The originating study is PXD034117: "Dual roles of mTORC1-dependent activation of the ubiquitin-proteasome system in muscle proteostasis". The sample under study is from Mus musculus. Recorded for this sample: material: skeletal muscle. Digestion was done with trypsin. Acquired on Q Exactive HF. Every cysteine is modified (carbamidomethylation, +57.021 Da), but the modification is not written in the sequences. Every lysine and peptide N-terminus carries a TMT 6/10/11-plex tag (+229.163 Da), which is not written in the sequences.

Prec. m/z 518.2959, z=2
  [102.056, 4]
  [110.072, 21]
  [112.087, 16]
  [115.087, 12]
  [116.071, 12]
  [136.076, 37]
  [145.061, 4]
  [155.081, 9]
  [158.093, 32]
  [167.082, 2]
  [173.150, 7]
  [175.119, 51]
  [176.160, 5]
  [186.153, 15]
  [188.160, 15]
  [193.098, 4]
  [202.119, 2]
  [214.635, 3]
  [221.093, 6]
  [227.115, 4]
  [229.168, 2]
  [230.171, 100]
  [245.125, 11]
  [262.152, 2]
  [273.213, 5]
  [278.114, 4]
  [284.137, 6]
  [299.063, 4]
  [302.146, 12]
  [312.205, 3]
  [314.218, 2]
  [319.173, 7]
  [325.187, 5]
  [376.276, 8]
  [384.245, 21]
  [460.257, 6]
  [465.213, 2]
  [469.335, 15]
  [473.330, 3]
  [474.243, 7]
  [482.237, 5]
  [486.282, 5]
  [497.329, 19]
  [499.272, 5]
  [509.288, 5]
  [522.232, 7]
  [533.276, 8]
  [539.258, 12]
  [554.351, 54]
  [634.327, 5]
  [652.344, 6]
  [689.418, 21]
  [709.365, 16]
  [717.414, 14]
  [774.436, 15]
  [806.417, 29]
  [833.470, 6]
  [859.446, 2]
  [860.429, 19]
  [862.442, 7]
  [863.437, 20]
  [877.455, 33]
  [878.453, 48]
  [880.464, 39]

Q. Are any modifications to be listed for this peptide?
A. No, nothing to report.

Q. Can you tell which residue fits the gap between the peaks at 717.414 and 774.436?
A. The gap comes to 57.022. The residue that fits is glycine (G), residue mass 57.021.

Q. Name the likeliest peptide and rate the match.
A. PGLGYGSR
Reliability: confident

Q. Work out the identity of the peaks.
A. 230.17 -> whole tag, 554.35 -> b_4, 175.12 -> y_1, 136.08 -> immonium Y, 158.09 -> y_1-NH3, 384.25 -> b_2, 689.42 -> a_5, 497.33 -> b_3, 709.37 -> y_7, 112.09 -> immonium R-NH3, 469.34 -> a_3, 774.44 -> b_6, 717.41 -> b_5, 302.15 -> y_3-NH3, 539.26 -> y_5, 245.13 -> y_2-NH3, 522.23 -> y_5-NH3, 319.17 -> y_3, 652.34 -> y_6, 634.33 -> y_6-H2O, 509.29 -> precursor-H2O^2, 482.24 -> y_4, 278.11 -> GYG internal, 465.21 -> y_4-NH3, 262.15 -> y_2

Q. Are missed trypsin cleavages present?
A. None.

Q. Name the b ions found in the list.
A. b2, b3, b4, b5 and b6.

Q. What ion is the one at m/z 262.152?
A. Ion y_2 is the peak at m/z 262.152: the last 2 residues (SR), charge 1+.

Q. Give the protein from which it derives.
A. Glutathione S-transferase 3, mitochondrial (Mgst3, Q9CPU4), residues 142 to 149.